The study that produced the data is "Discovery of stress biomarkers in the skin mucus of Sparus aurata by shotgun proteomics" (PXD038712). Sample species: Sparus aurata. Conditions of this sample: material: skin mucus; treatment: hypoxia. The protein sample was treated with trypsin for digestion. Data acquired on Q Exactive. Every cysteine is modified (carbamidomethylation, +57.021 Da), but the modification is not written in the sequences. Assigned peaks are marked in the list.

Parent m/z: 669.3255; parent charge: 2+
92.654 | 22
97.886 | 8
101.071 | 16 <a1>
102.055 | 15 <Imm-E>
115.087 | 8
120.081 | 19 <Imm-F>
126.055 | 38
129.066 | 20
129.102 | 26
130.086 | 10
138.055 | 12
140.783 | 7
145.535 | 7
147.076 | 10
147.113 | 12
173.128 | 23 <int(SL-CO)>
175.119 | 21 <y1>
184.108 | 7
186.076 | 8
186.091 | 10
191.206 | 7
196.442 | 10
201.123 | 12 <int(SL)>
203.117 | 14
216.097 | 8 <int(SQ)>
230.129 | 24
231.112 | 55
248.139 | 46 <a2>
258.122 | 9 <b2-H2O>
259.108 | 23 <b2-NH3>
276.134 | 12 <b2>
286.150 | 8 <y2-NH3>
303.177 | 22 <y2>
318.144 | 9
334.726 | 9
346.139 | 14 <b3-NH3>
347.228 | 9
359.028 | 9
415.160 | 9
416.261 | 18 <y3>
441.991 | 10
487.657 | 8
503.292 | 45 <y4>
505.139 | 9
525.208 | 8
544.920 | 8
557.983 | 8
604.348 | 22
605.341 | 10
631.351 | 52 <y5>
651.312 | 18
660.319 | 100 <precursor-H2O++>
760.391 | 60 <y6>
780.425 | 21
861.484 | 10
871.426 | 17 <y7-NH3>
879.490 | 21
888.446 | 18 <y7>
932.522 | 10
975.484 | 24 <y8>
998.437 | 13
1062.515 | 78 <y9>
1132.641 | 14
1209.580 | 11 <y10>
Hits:
- QFSSQEQSLQR (high)
Modifications: none
Formula: C55H88N18O21
Calculated monoisotopic mass: 1336.6371 Da
Precursor error: -0.5 ppm
Explained intensity: 55%
Protein: Complement component 5 (c5, A0A671TKG8)
Location: 1517-1527